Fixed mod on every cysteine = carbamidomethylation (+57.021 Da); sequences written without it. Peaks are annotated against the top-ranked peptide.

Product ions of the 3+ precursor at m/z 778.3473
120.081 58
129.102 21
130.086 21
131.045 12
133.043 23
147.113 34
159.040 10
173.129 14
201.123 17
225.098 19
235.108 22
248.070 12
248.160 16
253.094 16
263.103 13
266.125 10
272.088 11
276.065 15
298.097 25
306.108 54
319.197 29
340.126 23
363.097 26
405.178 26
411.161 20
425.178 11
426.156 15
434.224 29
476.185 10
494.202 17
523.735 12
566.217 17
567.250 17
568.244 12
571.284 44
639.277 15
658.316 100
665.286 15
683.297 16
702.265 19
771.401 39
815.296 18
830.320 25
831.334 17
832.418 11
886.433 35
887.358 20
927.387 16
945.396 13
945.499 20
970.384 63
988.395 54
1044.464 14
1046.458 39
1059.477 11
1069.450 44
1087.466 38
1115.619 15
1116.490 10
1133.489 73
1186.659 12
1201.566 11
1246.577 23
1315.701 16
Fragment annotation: [(147.113, "y1 +K"), (248.160, "y2 +T"), (319.197, "y3 +A"), (434.224, "y4 +D"), (571.284, "y5 +H"), (658.316, "y6 +S"), (771.401, "y7 +I"), (886.433, "y8 +D"), (1046.458, "y9 +C"), (523.735, "y9++"), (1133.489, "y10 +S"), (567.250, "y10++"), (1246.577, "y11 +L"), (159.040, "b1 +(+43.01)-D"), (306.108, "b2 +F"), (405.178, "b3 +V"), (702.265, "b5 +CH"), (830.320, "b6 +Q"), (988.395, "b8 +GT"), (1087.466, "b9 +V"), (129.102, "y1-H2O"), (130.086, "y1-NH3"), (970.384, "b8-H2O"), (1069.450, "b9-H2O"), (131.045, "a1"), (173.129, "internal TV-CO"), (201.123, "internal TV"), (225.098, "internal SH"), (248.070, "internal SC"), (253.094, "internal HD"), (266.125, "internal HQ"), (276.065, "internal CD"), (298.097, "internal CH"), (340.126, "internal SHD"), (363.097, "internal SCD"), (411.161, "internal SHDA"), (425.178, "internal HDAT"), (426.156, "internal CHQ"), (476.185, "internal LSCD"), (120.081, "imm. F"), (133.043, "imm. C(cam)")]
Peptide call: (+43.01)-DFVCHQGTVLSCDISHDATK
P(correct): 99%
Mods: carbamylation on the N-terminus
Elemental formula: C96H149N29O35S2
Intensity explained: 78%
Bonds covered: 17 of 19
Protein match: Apoptotic protease-activating factor 1 (APAF1, O14727)
Location: 1080-1099
Protein's organism: Homo sapiens
Order not fixed by the main ion series: C4-H5, G7-T8

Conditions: Species of origin: Homo sapiens. Sample details: clinical group: histologically normal; time: adult; material: monocytes; extract: basic reversed-phase peptide fractionation; method: basic reversed-phase fractionation, LTQ Orbitrap Elite; fraction: 03. The digestion used trypsin. Peptide fragmentation: HCD.